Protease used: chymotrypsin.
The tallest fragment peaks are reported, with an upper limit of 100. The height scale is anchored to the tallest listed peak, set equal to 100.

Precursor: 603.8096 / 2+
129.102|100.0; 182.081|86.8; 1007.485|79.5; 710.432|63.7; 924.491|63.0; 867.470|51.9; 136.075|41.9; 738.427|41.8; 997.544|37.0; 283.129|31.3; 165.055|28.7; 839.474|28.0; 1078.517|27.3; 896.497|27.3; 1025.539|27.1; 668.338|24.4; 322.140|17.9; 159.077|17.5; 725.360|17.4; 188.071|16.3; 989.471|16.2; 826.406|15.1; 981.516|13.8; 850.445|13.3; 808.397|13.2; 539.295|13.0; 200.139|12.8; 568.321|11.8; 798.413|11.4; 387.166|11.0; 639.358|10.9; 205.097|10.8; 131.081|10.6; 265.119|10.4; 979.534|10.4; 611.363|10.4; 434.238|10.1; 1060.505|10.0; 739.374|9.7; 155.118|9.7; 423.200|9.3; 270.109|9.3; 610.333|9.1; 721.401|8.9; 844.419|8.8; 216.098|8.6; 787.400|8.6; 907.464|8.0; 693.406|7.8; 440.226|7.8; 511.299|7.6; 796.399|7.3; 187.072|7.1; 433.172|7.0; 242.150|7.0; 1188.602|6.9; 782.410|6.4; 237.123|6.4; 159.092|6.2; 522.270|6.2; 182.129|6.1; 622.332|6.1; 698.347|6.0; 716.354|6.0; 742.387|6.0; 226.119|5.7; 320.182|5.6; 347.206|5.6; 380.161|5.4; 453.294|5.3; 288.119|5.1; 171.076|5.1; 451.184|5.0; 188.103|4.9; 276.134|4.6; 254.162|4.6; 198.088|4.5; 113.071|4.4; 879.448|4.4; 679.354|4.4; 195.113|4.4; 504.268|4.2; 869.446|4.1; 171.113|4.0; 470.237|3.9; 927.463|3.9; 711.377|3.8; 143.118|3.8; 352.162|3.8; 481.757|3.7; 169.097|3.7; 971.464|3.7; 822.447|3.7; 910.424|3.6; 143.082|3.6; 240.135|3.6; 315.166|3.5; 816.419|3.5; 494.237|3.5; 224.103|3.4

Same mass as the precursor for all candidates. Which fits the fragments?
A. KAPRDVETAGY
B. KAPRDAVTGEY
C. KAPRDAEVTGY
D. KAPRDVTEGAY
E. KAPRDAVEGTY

E
b and y ion matches: 8 for A, 13 for B, 12 for C, 8 for D and 15 for E.

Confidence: 0.99
Peak assignments:
182.081	y1
283.129	y2
910.424	y8
1007.485	y9
1078.517	y10
200.139	b2
453.294	b4
568.321	b5
639.358	b6
320.182	b6++
738.427	b7
867.470	b8
434.238	b8++
924.491	b9
1025.539	b10
265.119	y2-H2O
322.140	y3-H2O
451.184	y4-H2O
989.471	y9-H2O
1060.505	y10-H2O
182.129	b2-H2O
622.332	b6-NH3
721.401	b7-NH3
850.445	b8-NH3
907.464	b9-NH3
504.268	b10-H2O++
611.363	a6
710.432	a7
839.474	a8
896.497	a9
997.544	a10
131.081	GT-CO internal
143.118	AV-CO internal
159.077	GT internal
169.097	AP internal
171.113	AV internal
187.072	DA internal
254.162	PR internal
270.109	EGT-H2O internal
288.119	EGT internal
440.226	APRD internal
539.295	PRDAV internal
668.338	PRDAVE internal
136.075	imm Y